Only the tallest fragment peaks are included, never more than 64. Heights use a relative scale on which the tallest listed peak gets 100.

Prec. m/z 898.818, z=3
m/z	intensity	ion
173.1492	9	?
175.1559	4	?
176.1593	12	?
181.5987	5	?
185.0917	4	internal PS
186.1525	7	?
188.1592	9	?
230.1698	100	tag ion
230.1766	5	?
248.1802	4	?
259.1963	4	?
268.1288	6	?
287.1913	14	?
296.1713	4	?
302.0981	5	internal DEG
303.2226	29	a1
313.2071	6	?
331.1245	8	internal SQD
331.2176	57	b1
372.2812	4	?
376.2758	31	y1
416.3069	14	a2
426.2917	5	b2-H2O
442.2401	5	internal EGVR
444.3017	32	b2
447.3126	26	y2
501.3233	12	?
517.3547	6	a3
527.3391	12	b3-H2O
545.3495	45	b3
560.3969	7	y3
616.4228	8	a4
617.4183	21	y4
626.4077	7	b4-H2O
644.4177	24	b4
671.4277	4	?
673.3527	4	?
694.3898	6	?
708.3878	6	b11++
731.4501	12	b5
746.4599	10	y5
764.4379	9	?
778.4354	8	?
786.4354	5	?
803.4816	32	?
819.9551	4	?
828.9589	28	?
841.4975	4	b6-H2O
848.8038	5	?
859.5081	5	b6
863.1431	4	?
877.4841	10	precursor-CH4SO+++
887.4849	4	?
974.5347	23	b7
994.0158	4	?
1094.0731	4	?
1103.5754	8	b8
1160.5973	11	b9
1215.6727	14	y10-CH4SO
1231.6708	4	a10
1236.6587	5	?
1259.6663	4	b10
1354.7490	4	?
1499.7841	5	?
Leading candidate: (+229.16)-TITVSQDEGVRPSTTM(+15.99)EGLAK(+229.16)
Match confidence: high
Other candidates: nothing close
Mods: a TMT 6/10/11-plex tag on the N-terminus, oxidation on M16 and a TMT 6/10/11-plex tag on K21
Calculated monoisotopic mass: 2693.4311 Da
Explained intensity: 70%
Backbone bonds with an ion: 16 of 20
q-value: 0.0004
Order taken from the database: P12-M16

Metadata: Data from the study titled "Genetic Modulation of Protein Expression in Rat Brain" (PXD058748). Sampled organism(s): Rattus norvegicus. Sample conditions: material: whole brain. Proteins were cut into peptides with trypsin. MS/MS on Orbitrap Fusion, fragmentation by HCD.